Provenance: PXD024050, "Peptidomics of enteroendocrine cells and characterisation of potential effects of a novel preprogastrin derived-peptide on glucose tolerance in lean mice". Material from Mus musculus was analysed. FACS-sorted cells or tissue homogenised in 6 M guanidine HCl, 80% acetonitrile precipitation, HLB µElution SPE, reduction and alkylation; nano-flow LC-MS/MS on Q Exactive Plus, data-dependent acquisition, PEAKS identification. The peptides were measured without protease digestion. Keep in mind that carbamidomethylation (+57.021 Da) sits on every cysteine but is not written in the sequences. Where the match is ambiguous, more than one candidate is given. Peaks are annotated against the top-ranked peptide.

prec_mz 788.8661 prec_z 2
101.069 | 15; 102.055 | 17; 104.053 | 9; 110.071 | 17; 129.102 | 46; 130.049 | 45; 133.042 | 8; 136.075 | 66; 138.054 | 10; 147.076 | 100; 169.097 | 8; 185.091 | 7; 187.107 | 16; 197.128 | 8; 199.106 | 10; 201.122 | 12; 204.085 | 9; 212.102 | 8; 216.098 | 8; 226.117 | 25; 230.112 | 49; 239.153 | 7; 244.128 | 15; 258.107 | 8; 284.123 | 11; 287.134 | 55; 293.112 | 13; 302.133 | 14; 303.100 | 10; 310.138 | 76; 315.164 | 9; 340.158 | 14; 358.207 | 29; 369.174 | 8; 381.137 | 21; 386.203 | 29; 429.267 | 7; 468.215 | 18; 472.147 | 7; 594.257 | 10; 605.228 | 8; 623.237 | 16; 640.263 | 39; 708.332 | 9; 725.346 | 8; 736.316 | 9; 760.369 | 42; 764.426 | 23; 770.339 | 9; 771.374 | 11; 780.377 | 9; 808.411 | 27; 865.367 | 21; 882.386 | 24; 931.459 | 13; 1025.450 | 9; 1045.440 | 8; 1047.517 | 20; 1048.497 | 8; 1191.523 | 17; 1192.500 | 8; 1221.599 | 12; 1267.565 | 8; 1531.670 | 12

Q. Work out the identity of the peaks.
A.
m/z 147.076: y1
m/z 310.138: y2
m/z 1191.523: y10
m/z 230.112: b2
m/z 287.134: b3
m/z 386.203: b4
m/z 725.346: b7
m/z 1025.450: b10
m/z 130.049: y1-NH3
m/z 293.112: y2-NH3
m/z 212.102: b2-H2O
m/z 369.174: b4-NH3
m/z 708.332: b7-NH3
m/z 358.207: a4
m/z 197.128: internal-VP
m/z 226.117: internal-PQ
m/z 340.158: internal-PQN
m/z 468.215: internal-PQNQ
m/z 640.263: internal-PQNQGD
m/z 101.069: immonium Q
m/z 102.055: immonium E
m/z 136.075: immonium Y

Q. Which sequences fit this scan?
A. TQGVPQNQGDLEYQ (0.99)